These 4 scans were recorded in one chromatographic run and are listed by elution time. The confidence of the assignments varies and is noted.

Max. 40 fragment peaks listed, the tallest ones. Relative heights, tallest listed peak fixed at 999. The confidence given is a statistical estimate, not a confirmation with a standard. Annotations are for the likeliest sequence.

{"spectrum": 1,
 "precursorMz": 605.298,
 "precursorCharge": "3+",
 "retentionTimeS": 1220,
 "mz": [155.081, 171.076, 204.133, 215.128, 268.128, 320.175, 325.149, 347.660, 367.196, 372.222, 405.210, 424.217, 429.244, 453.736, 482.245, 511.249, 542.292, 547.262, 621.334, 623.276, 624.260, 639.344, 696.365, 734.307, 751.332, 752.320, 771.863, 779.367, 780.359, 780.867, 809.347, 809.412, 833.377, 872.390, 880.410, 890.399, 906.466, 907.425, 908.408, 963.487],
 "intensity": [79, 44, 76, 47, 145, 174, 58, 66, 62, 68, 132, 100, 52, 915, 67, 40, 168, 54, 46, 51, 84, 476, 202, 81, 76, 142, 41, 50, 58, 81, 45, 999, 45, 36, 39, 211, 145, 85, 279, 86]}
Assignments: none
Potential peptides: none found
Observed mass: 1812.872 Da

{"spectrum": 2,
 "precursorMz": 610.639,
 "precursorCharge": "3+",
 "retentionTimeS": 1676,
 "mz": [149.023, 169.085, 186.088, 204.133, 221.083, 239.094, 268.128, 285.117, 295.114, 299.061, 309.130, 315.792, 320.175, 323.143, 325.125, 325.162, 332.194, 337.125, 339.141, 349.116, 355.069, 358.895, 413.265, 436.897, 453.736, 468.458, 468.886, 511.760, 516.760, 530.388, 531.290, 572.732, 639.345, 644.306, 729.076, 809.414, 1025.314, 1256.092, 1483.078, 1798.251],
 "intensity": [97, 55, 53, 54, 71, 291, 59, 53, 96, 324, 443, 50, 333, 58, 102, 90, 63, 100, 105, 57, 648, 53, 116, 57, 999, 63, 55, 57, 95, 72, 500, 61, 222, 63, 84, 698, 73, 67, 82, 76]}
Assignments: y2 (204.133) | y7 (639.345) | y7^2+ (320.175) | y9 (809.414) | y10^2+ (453.736) | y12-18^2+ (516.760) | int GPP[Oxidation] (268.128)
Potential peptides:
1) TGPP[Oxidation]GPSGISGPP[Oxidation]GPP[Oxidation]GPAGK, unlikely, 30%
2) none of these, likely, 70%
Observed mass: 1828.895 Da

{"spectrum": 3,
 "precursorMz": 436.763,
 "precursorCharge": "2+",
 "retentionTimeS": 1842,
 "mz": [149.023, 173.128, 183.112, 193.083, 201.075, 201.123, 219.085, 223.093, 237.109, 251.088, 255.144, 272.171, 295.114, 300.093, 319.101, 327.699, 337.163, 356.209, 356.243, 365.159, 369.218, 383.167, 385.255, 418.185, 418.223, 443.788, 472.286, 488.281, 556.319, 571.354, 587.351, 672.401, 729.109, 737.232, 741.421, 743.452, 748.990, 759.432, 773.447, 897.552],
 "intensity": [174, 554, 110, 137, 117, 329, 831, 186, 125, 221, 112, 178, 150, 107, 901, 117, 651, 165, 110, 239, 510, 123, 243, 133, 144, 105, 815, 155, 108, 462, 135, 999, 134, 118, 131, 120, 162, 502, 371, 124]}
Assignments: none
Potential peptides: not identified
Observed mass: 871.511 Da

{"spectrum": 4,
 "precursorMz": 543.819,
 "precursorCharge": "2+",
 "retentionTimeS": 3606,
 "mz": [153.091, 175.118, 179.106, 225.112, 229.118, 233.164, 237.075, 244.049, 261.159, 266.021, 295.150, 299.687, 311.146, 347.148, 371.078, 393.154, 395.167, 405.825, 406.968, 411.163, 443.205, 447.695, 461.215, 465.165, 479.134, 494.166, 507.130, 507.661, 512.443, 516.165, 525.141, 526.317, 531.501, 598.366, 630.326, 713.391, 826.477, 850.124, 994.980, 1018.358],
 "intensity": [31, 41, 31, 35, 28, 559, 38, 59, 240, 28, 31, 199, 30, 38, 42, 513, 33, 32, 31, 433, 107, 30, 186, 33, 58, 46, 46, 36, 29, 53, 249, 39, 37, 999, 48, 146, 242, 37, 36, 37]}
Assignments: none
Potential peptides: unknown
Observed mass: 1085.623 Da

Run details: Biological source: Homo sapiens. The sample: run type: blank. Proteolysis was carried out with trypsin. The mass spectrometer used was Q Exactive HF, with HCD as the fragmentation method.